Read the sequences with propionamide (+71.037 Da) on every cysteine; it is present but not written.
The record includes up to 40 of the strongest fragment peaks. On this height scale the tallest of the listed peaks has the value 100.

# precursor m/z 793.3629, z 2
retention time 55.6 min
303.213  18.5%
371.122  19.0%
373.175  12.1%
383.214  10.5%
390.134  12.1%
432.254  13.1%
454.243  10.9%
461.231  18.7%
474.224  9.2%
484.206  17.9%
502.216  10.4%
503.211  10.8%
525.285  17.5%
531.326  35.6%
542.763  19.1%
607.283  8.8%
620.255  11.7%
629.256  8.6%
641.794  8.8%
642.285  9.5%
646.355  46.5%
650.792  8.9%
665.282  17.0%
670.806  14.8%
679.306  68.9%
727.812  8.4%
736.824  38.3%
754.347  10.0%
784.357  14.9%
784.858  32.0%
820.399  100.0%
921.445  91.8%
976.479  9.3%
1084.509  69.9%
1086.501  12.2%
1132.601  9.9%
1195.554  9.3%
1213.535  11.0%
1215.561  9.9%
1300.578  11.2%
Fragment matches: 303.213: y2 | 432.254: y3 | 531.326: y4 | 646.355: y5 | 820.399: y6 | 921.445: y7 | 461.231: y7++ | 1084.509: y8 | 542.763: y8++ | 1213.535: y9 | 607.283: y9++ | 1300.578: y10 | 650.792: y10++ | 679.306: y11++ | 736.824: y12++ | 373.175: b4 | 502.216: b5 | 665.282: b6 | 1195.554: y9-H2O | 641.794: y10-H2O++ | 642.285: y10-NH3++ | 727.812: y12-H2O++ | 484.206: b5-H2O | 784.357: p-H2O++ | 784.858: p-NH3++
Top candidate: LDGSEYTCDVEKR
ID confidence: 99%
PTMs: only the fixed ones
Theoretical neutral mass: 1584.7090 Da
Precursor mass error: +1.4 ppm
Bonds covered: 11 of 12
Species: Homo sapiens
Specificity: one end was not made by the enzyme
Residues the ladder does not order: K12-R13

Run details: This one is from Homo sapiens. Recorded for this sample: material: cerebral cortex; clinical group: chronic traumatic encephalopathy; extract: sarkosyl-insoluble fraction. Proteins were subjected to digestion with trypsin. The instrument was timsTOF Pro.